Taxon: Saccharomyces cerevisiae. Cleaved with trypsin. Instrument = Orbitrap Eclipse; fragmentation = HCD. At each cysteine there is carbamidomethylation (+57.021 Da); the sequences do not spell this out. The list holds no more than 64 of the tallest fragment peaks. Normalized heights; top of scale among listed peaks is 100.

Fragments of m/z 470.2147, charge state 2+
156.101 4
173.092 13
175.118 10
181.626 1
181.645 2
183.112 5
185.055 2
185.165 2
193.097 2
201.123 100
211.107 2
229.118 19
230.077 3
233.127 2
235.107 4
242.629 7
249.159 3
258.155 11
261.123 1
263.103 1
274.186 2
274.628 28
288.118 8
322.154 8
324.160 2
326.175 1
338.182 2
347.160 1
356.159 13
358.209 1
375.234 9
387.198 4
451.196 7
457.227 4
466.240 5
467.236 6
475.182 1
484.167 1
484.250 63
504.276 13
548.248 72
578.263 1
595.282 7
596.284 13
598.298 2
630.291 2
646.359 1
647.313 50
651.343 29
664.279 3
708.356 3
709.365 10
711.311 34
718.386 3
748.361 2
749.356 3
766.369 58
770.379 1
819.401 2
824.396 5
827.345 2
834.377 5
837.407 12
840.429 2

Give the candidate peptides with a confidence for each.
DIYPEM[Oxidation]R - 99%

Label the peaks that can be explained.
175.118,y1
201.123,a2
211.107,b2-H2O
229.118,b2
233.127,int(YP-CO)
242.629,y4-CH4SO²⁺
258.155,y2-CH4SO
261.123,int(YP)
274.628,y4²⁺
322.154,y2
324.160,y5-CH4SO²⁺
356.159,y5²⁺
387.198,y3-CH4SO
451.196,y3
484.250,y4-CH4SO
548.248,y4
647.313,y5-CH4SO
711.311,y5
824.396,y6
Another precursor seems to contribute: TADFETVR/2 at m/z 469.73, with b2 173.092, y2 274.186, b3 288.118, y3 375.234, y4 504.276, y5 651.343, y6 766.369, y7 837.407